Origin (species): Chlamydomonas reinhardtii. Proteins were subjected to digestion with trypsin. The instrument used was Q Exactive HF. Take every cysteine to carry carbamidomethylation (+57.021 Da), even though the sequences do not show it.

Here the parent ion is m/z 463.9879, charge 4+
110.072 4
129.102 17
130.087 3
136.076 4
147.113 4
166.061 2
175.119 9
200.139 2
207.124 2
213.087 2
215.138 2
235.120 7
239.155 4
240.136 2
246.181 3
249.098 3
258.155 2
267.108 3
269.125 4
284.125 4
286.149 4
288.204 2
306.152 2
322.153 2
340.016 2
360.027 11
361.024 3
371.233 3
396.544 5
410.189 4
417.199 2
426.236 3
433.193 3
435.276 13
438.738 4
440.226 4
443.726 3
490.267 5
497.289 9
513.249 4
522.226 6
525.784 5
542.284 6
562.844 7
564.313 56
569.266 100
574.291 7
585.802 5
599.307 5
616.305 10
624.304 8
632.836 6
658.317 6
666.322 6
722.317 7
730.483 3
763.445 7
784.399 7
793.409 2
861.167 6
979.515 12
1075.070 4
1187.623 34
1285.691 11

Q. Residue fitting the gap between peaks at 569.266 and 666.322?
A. Between the peaks lies a gap of 97.056, matching proline (P), for which the residue mass is 97.053.

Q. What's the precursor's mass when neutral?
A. 1851.922 Da, calculated as (m/z − 1.00728) × 4.

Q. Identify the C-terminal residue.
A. That is arginine (R).

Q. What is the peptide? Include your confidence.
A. ERPADPHASEAKEFLR
Certainty: 99%

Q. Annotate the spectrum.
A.
- 569.266: b_5+
- 564.313: y_4+
- 1187.623: y_10+
- 435.276: y_3+
- 979.515: y_8+
- 175.119: y_1+
- 784.399: y_14++
- 763.445: y_6+
- 235.120: int PH
- 666.322: b_6+
- 396.544: y_10+++
- 525.784: y_9++
- 585.802: y_10-NH3++
- 490.267: y_8++
- 286.149: b_2+
- 284.125: int PAD
- 269.125: b_2-NH3+
- 110.072: Imm-H
- 440.226: int RPAD
- 213.087: int DP
- 288.204: y_2+
- 207.124: int PH-CO
- 200.139: int AK
- 258.155: a_2+

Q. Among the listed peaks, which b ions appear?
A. b2, b5 and b6.

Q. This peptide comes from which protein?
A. Uncharacterized protein (CHLRE_11g477850v5, A0A2K3D8G2), residues 440 to 455.

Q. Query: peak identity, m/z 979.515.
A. The m/z 979.515 peak is y_8+, meaning the last 8 residues (SEAKEFLR), charge 1+.

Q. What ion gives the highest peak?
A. m/z 569.266 is due to b_5+, that is, the first 5 residues (ERPAD), charge 1+.